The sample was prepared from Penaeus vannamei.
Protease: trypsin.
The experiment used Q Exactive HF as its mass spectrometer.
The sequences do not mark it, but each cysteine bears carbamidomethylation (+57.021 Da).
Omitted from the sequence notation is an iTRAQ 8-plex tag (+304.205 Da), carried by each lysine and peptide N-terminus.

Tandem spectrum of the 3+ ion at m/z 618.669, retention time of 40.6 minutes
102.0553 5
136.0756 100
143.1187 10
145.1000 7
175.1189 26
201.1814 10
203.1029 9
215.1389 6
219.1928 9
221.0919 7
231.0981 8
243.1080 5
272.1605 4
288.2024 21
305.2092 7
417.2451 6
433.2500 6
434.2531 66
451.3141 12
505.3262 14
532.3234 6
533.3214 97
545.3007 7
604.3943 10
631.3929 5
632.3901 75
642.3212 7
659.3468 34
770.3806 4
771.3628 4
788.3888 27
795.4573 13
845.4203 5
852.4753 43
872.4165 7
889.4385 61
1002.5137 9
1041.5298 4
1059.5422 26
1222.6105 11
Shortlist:
1) EVVYGITENQELR | 99%
Modified residues: only the fixed ones; Monoisotopic mass: 1852.9837 Da; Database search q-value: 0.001; Protein match: All-trans-retinol 13,14-reductase (C7M84_025350, A0A3R7MH19); Location: 247-259; Organism: Penaeus vannamei; Neutral mass: 1852.985 Da; Order not shown by the fragments: none
Ions assigned:
- y1+, 175.1189
- y2+, 288.2024
- y3+, 417.2451
- y4+, 545.3007
- y5+, 659.3468
- y6+, 788.3888
- y7+, 889.4385
- y8+, 1002.5137
- y9+, 1059.5422
- y10+, 1222.6105
- b1+, 434.2531
- b2+, 533.3214
- b3+, 632.3901
- b4+, 795.4573
- b5+, 852.4753
- y5-NH3+, 642.3212
- y6-H2O+, 770.3806
- y6-NH3+, 771.3628
- y7-NH3+, 872.4165
- y9-H2O+, 1041.5298
- a2+, 505.3262
- a3+, 604.3943
- TE-CO internal, 203.1029
- IT internal, 215.1389
- YG internal, 221.0919
- TE internal, 231.0981
- NQ internal, 243.1080
- GIT internal, 272.1605
- imm E, 102.0553
- imm Y, 136.0756